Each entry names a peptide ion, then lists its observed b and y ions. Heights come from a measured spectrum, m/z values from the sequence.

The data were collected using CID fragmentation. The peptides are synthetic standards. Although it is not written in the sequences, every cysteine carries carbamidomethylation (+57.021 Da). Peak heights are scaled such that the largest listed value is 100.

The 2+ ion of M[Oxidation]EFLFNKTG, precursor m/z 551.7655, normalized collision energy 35
177.087,19 (y2)
277.085,43 (b2)
305.182,22 (y3)
413.727,4 (y7++)
419.225,48 (y4)
424.154,78 (b3)
463.726,23 (b7++)
478.248,4 (y8++)
514.250,100 (b8++)
537.238,54 (b4)
566.293,76 (y5)
679.377,63 (y6)
684.306,34 (b5)
798.349,25 (b6)
826.446,60 (y7)
926.444,49 (b7)
955.488,4 (y8)

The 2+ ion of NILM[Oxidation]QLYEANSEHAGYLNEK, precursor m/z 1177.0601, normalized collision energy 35
390.198,11 (y3)
503.282,44 (y4)
616.312,22 (b5)
666.346,33 (y5)
723.367,78 (y6)
729.396,44 (b6)
731.334,22 (y13++)
794.404,78 (y7)
812.866,11 (y14++)
844.391,22 (b15++)
869.408,11 (y15++)
892.460,22 (b7)
925.923,22 (b16++)
931.463,89 (y8)
933.437,44 (y16++)
1006.955,22 (y17++)
1021.502,33 (b8)
1039.486,22 (b18++)
1060.506,33 (y9)
1063.497,78 (y18++)
1092.539,67 (b9)
1104.007,33 (b19++)
1120.039,33 (y19++)
1147.538,89 (y10)
1261.581,67 (y11)
1332.618,100 (y12)
1461.661,56 (y13)
1559.716,22 (b13)
1624.724,67 (y14)
1630.753,22 (b14)
1737.808,11 (y15)
1850.838,22 (b16)

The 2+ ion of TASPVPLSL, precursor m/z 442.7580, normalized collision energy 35
132.102,3 (y1)
173.092,3 (b2)
219.134,9 (y2)
260.124,3 (b3)
332.218,1 (y3)
357.177,2 (b4)
429.271,100 (y4)
456.245,73 (b5)
625.392,4 (y6)
666.382,13 (b7)
712.424,3 (y7)
753.414,14 (b8)

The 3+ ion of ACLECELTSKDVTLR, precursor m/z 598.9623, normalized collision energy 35
232.075,7 (b2)
345.159,3 (b3)
460.264,4 (y8++)
474.202,1 (b4)
488.319,2 (y4)
516.806,1 (y9++)
581.327,5 (y10++)
654.284,1 (b11++)
661.343,12 (y11++)
725.864,36 (y12++)
782.406,100 (y13++)
862.421,2 (y14++)

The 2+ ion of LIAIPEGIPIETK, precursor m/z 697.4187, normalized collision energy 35
227.175,8 (b2)
298.213,19 (b3)
411.297,20 (b4)
492.274,6 (y9++)
548.816,3 (y10++)
587.340,9 (y5)
757.445,1 (y7)
807.497,7 (b8)
983.541,100 (y9)
1096.625,3 (y10)
1167.662,7 (y11)

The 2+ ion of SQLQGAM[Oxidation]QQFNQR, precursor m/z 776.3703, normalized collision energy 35
303.178,9 (y2)
329.182,10 (b3)
417.220,32 (y3)
457.241,9 (b4)
514.262,3 (b5)
548.254,2 (y9++)
564.289,44 (y4)
585.299,6 (b6)
612.283,30 (y10++)
668.825,100 (y11++)
692.347,27 (y5)
732.334,11 (b7)
820.406,28 (y6)
860.393,9 (b8)
967.441,32 (y7)
988.452,17 (b9)
1038.479,14 (y8)
1095.500,86 (y9)
1135.520,18 (b10)
1223.559,18 (y10)
1249.563,9 (b11)
1336.643,7 (y11)
1377.622,8 (b12)

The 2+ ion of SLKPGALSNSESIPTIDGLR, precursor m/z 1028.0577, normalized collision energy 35
345.224,19 (y3)
426.271,2 (b4)
460.251,4 (y4)
554.330,3 (b6)
573.336,2 (y5)
667.414,4 (b7)
674.383,3 (y6)
754.446,4 (b8)
771.436,86 (y7)
855.949,4 (b17++)
863.952,100 (y17++)
868.489,4 (b9)
884.520,10 (y8)
928.000,48 (y18++)
941.002,2 (b19++)
955.521,3 (b10)
971.552,16 (y9)
984.542,3 (y19++)
1084.563,12 (b11)
1100.595,6 (y10)
1171.595,4 (b12)
1187.627,12 (y11)
1284.679,27 (b13)
1301.670,10 (y12)
1388.702,21 (y13)
1482.780,1 (b15)
1501.786,9 (y14)
1572.823,2 (y15)
1595.864,3 (b16)
1629.844,4 (y16)
1710.891,19 (b17)
1726.897,36 (y17)
1880.996,2 (b19)

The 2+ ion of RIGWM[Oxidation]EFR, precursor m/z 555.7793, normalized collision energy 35
175.119,4 (y1)
322.187,100 (y2)
477.729,1 (y7++)
513.293,5 (b4)
660.329,3 (b5)
784.345,1 (y5)
789.371,72 (b6)
841.366,3 (y6)
936.440,9 (b7)
954.450,6 (y7)

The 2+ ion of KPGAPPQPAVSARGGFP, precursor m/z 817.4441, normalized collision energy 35
354.214,13 (b4)
451.266,4 (b5)
472.272,2 (b10++)
479.759,2 (y10++)
515.788,2 (b11++)
533.283,3 (y5)
548.319,5 (b6)
592.315,4 (y12++)
604.320,3 (y6)
629.357,7 (b13++)
640.841,100 (y13++)
657.867,2 (b14++)
676.378,10 (b7)
686.378,8 (b15++)
691.352,10 (y7)
704.870,9 (y15++)
753.397,45 (y16++)
759.912,34 (b16++)
773.430,18 (b8)
790.421,7 (y8)
844.468,2 (b9)
861.458,3 (y9)
943.536,4 (b10)
958.510,40 (y10)
1030.568,3 (b11)
1086.569,3 (y11)
1101.605,2 (b12)
1183.622,16 (y12)
1280.675,70 (y13)
1351.712,4 (y14)
1408.733,11 (y15)
1505.786,3 (y16)